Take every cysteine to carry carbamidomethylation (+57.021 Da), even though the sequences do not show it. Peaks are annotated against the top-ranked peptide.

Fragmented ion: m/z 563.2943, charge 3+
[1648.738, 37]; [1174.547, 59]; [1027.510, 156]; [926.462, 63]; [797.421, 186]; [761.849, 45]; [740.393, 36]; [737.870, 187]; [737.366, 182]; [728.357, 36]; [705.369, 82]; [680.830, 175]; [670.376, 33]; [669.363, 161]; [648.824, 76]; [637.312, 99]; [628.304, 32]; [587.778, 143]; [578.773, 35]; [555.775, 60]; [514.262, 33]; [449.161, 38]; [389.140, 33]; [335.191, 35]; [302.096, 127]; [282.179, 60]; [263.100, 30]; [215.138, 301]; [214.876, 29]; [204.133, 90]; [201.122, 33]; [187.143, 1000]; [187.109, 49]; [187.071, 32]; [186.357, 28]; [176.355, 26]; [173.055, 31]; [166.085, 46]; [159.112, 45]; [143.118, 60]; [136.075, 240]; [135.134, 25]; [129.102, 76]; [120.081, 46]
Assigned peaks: 204.13 is y2 +GK, 669.36 is y6, 335.19 is y6²⁺, 740.39 is y7 +A, 797.42 is y8 +G, 926.46 is y9 +E, 1027.51 is y10 +T, 514.26 is y10²⁺, 1174.55 is y11 +M(ox), 587.78 is y11²⁺, 637.31 is y12²⁺ +V, 680.83 is y13²⁺ +S, 737.37 is y14²⁺ +L, 215.14 is b2 +TI, 129.10 is y1-H2O, 187.11 is y2-NH3, 555.78 is y11-CH4SO²⁺, 578.77 is y11-H2O²⁺, 628.30 is y12-H2O²⁺, 648.82 is y13-CH4SO²⁺, 705.37 is y14-CH4SO²⁺, 728.36 is y14-H2O²⁺, 187.14 is a2, 173.06 is int DG, 187.07 is int EG, 201.12 is int LS, 737.87 is y14²⁺ 13C
Top candidate: TILSVM(ox)TEGAPRPDGK
Match probability: 99%
Not ruled out: none
Mods: oxidation on M6
Molecular formula: C71H122N20O25S
Share of listed intensity explained: 78%
Backbone bonds with an ion: 10 of 15
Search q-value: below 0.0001
Protein match: ATP-citrate synthase (acly-2, P90731)
Residues: 333-348
Measured neutral mass: 1686.861 Da
Residues whose order the peaks leave open: T1-I2, P11-D14, G15-K16

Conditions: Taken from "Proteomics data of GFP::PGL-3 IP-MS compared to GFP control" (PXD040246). The sample under study is from Caenorhabditis elegans. The sample: material: embryos; treatment: heat stress (26 °C); extract: GFP-Trap immunoprecipitation. Cleaved with trypsin. Acquired on Orbitrap Exploris 480 with HCD.